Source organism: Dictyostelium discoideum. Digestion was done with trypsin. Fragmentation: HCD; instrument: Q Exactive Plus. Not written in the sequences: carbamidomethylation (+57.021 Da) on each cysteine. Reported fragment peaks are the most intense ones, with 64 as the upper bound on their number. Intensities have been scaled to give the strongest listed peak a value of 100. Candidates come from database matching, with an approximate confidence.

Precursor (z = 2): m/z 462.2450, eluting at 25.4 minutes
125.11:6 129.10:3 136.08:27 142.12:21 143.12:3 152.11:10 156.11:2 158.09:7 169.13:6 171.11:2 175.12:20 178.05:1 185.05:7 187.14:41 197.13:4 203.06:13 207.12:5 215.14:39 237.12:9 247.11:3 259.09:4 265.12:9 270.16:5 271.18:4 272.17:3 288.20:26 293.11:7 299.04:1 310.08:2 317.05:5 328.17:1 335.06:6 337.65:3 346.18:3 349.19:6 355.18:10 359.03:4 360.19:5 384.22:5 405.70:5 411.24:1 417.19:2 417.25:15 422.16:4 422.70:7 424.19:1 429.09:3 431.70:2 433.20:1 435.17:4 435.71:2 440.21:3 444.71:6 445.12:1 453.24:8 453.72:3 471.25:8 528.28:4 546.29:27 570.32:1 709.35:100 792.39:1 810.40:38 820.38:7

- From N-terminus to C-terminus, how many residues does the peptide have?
  7 residues in total.

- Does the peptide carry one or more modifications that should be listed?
  None to report.

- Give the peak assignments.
  y1 = 175.12; y2 = 288.20; y3 = 417.25; y4 = 546.29; y5 = 709.35; y5++ = 355.18; y6 = 810.40; y6++ = 405.70; b2 = 215.14; y1-NH3 = 158.09; y2-NH3 = 271.18; y4-H2O = 528.28; y6-H2O = 792.39; b2-H2O = 197.13; b3-H2O = 360.19; a2 = 187.14; p-H2O++ = 453.24; internal-TY-CO = 237.12; internal-TY-H2O = 247.11; internal-EE = 259.09; internal-TY = 265.12; internal-YE = 293.11; internal-YEE = 422.16; immonium Y = 136.08

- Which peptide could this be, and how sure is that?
  LTYEEIR (99%)

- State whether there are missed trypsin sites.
  None present.

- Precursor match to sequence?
  The mass error is -0.6 ppm, as the calculated m/z is 462.2453.

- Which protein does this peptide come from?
  Calcium-binding EF-hand domain-containing protein (DDB_G0279681, Q1ZXH5), residues 61 to 67.

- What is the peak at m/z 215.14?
  The peak at m/z 215.14 is the ion b2, which here means the first 2 residues (LT), charge 1+.